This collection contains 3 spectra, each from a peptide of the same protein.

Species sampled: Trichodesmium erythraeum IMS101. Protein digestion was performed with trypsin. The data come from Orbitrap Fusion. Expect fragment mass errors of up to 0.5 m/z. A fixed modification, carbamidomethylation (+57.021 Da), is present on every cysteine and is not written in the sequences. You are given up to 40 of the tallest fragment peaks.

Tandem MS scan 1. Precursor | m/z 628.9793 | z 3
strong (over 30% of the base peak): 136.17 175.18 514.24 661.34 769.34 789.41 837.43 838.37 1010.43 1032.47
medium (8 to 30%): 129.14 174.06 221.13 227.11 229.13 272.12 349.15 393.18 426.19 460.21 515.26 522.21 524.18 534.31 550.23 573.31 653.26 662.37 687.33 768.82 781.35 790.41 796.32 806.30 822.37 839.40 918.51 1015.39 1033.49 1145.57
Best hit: NSFYDLLNEKFPQNR
Confidence: 99%
Other contenders: nothing close
Annotated peaks: 175.18 y1+ | 514.24 y4+ | 661.34 y5+ | 789.41 y6+ | 918.51 y7+ | 460.21 y7++ | 1032.47 y8+ | 1145.57 y9+ | 573.31 y9++ | 687.33 y11++ | 769.34 y12++ | 349.15 b3+ | 272.12 y2-NH3+ | 174.06 a2+ | 136.17 immonium Y | 515.26 y4+ M+1 | 662.37 y5+ M+1 | 790.41 y6+ M+1 | 1033.49 y8+ M+1

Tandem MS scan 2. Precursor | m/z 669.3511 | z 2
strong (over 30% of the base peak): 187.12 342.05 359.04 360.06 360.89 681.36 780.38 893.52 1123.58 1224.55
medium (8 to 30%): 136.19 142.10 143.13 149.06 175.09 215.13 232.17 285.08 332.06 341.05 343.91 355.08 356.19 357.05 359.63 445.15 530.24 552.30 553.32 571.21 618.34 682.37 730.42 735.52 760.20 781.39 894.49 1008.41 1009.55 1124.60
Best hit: ITDDIVEYITR
Confidence: 99%
Other contenders: nothing close
Annotated peaks: 175.09 y1+ | 552.30 y4+ | 681.36 y5+ | 780.38 y6+ | 893.52 y7+ | 1008.41 y8+ | 1123.58 y9+ | 1224.55 y10+ | 215.13 b2+ | 445.15 b4+ | 187.12 a2+ | 530.24 a5+ | 136.19 immonium Y | 781.39 y6+ M+1 | 894.49 y7+ M+1 | 1009.55 y8+ M+1 | 1124.60 y9+ M+1

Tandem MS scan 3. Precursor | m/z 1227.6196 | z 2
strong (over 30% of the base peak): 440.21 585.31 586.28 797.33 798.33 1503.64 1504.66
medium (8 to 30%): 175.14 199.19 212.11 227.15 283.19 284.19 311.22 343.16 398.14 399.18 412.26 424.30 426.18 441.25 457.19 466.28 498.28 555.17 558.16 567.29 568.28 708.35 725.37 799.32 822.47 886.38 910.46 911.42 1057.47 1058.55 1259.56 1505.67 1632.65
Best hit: IIGLDPGGVEPFSDFLPDQPNAR
Confidence: 99%
Other contenders: nothing close
Annotated peaks: 175.14 y1+ | 457.19 y4+ | 585.31 y5+ | 797.33 y7+ | 910.46 y8+ | 1057.47 y9+ | 1259.56 y11+ | 1503.64 y13+ | 1632.65 y14+ | 227.15 b2+ | 284.19 b3+ | 822.47 b9+ | 343.16 y3-NH3+ | 440.21 y4-NH3+ | 567.29 y5-H2O+ | 568.28 y5-NH3+ | 199.19 a2+ | 441.25 y4-NH3+ M+1 | 586.28 y5+ M+1 | 798.33 y7+ M+1 | 911.42 y8+ M+1

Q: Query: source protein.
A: Lipase (Tery_3878, Q10XV8).

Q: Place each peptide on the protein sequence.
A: ITDDIVEYITR (300-310), IIGLDPGGVEPFSDFLPDQPNAR (342-364), NSFYDLLNEKFPQNR (471-485).

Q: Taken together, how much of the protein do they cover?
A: 7% of the sequence (49 out of 709 residues).